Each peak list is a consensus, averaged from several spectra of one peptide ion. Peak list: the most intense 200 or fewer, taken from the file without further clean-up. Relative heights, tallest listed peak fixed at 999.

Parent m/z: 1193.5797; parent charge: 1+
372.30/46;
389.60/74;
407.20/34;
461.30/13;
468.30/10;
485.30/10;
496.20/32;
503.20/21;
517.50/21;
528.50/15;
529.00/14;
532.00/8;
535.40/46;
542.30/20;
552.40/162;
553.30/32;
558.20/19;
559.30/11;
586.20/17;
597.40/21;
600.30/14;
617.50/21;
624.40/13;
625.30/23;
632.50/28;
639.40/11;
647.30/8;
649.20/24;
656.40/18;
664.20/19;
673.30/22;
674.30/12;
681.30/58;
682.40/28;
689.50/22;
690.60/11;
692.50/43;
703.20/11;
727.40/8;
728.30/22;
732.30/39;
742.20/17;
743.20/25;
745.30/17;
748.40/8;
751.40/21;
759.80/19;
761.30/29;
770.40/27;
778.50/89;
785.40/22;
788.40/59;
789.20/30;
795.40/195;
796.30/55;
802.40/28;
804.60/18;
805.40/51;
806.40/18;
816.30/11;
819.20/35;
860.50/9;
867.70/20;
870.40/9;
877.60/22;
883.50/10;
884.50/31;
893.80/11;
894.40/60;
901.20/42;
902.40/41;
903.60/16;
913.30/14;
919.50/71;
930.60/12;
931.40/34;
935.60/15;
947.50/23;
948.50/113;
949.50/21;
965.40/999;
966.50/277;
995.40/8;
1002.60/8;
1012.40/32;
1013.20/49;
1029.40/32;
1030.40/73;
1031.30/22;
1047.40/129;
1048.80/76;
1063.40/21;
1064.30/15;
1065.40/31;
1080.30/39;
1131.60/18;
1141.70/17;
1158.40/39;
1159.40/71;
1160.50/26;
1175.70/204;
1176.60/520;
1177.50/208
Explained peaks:
552.40	y4
795.40	y6
965.40	y8
1047.40	b9
778.50	y6-NH3
948.50	y8-NH3
1175.70	p-H2O
1176.60	p-NH3
553.30	y4 isotope
796.30	y6 isotope
949.50	y8-NH3 isotope
966.50	y8 isotope
Candidate: IDAVNEYNQK
Estimated confidence: 99%
Bonds covered: 4 of 9 | Species: Escherichia coli | Residues the ladder does not order: I1-D2, A3-V4, N5-E6, Y7-Q9

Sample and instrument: Species of origin: Escherichia coli. Dissociation method: CID. Fragment masses are of low resolution, good to about 0.5 m/z.